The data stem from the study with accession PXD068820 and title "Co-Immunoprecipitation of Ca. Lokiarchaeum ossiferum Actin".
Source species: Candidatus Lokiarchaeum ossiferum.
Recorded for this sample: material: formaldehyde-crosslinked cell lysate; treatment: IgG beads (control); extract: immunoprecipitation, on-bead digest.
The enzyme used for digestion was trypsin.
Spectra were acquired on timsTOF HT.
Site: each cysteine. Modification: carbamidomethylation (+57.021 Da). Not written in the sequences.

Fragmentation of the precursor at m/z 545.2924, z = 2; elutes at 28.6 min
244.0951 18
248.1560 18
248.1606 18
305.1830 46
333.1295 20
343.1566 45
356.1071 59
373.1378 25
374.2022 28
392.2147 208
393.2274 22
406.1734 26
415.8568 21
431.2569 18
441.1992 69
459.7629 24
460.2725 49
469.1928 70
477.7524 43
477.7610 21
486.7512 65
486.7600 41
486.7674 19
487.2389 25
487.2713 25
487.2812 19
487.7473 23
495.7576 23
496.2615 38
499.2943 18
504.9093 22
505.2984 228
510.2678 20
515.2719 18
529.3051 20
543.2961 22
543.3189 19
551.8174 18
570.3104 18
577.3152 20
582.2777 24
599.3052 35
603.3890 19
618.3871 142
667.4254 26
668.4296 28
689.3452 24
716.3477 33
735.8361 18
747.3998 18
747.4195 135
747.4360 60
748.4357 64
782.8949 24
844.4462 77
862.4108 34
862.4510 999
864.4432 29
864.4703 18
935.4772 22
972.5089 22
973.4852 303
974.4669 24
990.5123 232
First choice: VQDELLSGTK (prob. 99%)
Chemical formula: C46H80N12O18 | Precursor error: -1.0 ppm | Backbone bonds with an ion: 8 of 9 | Source protein: Crotonobetainyl-CoA reductase (NEF87_000713, A0ABY6HLN8) | Residues: 143-152 | Organism: Candidatus Lokiarchaeum | Residues whose order the peaks leave open: T9-K10
Fragment matches:
862.45 y_8
973.49 y_9-NH3
990.51 y_9
505.30 y_5
392.21 y_4
618.39 y_6
747.42 y_7
844.45 y_8-H2O
486.75 y_9-H2O^2
305.18 y_3
343.16 b_3
374.20 y_4-H2O
373.14 internal QDE
487.24 y_9-NH3^2
495.76 y_9^2
972.51 y_9-H2O
487.28 y_5-H2O
244.10 internal QD
248.16 y_2